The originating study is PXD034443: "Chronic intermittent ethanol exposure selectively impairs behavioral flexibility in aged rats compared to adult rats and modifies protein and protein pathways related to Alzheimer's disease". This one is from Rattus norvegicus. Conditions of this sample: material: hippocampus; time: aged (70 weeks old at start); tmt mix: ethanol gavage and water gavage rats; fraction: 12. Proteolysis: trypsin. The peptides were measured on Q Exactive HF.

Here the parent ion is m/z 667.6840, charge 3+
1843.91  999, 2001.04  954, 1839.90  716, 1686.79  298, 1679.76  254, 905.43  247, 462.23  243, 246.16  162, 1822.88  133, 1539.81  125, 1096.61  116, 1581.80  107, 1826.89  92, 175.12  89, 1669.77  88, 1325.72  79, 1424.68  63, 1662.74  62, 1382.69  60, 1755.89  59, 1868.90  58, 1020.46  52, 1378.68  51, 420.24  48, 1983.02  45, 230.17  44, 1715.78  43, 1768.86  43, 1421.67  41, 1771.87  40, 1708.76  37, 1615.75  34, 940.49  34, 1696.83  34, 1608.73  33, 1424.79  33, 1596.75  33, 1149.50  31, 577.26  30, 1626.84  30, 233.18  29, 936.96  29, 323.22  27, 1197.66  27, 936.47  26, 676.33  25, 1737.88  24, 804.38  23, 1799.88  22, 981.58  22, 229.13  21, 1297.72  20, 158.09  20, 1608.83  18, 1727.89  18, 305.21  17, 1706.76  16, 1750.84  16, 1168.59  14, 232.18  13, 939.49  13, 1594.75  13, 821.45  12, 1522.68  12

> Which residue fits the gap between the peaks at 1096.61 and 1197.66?
The gap amounts to 101.05; the matching residue is threonine (T) at residue mass 101.05.

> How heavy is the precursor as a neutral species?
2000.030 Da [(m/z − 1.00728) × 3].

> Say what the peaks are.
158.09 y1-NH3, 175.12 y1, 229.13 y2-NH3, 246.16 y2, 305.21 tag ion, 420.24 b1, 462.23 y4, 577.26 y5, 676.33 y6, 804.38 y7, 905.43 y8, 981.58 b3, 1020.46 y9, 1096.61 b4, 1149.50 y10, 1197.66 b5, 1297.72 a6, 1325.72 b6, 1424.79 b7, 1539.81 b8, 1581.80 y11, 1608.83 b9-H2O, 1626.84 b9, 1727.89 a10, 1737.88 b10-H2O, 1755.89 b10, 2001.04 p

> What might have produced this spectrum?
(tmtpro)-DK(tmtpro)EDTQVDSEAR [secure]

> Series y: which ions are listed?
y1, y2, y4, y5, y6, y7, y8, y9, y10 and y11.

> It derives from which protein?
Neural cell adhesion molecule L1 (L1cam, Q05695), residues 1157 to 1168 (not unique: other genes encoding it, 1).